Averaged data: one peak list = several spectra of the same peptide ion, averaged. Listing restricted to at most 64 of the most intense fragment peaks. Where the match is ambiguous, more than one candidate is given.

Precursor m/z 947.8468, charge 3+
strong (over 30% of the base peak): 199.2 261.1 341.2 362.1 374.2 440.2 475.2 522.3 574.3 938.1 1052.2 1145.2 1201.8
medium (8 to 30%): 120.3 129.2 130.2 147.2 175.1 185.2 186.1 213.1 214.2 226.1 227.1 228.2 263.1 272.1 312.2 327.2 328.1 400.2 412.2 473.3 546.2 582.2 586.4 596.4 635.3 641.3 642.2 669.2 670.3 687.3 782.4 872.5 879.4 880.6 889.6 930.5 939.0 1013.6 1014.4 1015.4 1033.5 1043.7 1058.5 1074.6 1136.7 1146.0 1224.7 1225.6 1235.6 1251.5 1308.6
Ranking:
1) IINVIGEPIDEKGDITTNHFLPIHR | 99%
Mods: none; Molecular formula: C128H205N35O38
Assigned peaks:
- y_1, 175.1
- a_2, 199.2
- y_3(2+), 213.1
- b_2, 227.1
- y_2, 312.2
- b_3, 341.2
- a_4, 412.2
- b_4, 440.2
- y_4, 522.3
- y_5, 635.3
- y_6, 782.4
- y_23(3+), 872.5
- y_15-H2O(2+), 880.6
- y_15(2+), 889.6
- y_16-H2O(2+), 938.1
- y_8, 1033.5
- y_18(2+), 1052.2
- y_20(2+), 1145.2
- y_21(2+), 1201.8
- y_10, 1235.6
- y_22(2+), 1251.5
- y_23(2+), 1308.6

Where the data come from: Organism: Zea mays. Fragmentation | HCD. The fragment scans are low resolution (about ±0.5 m/z).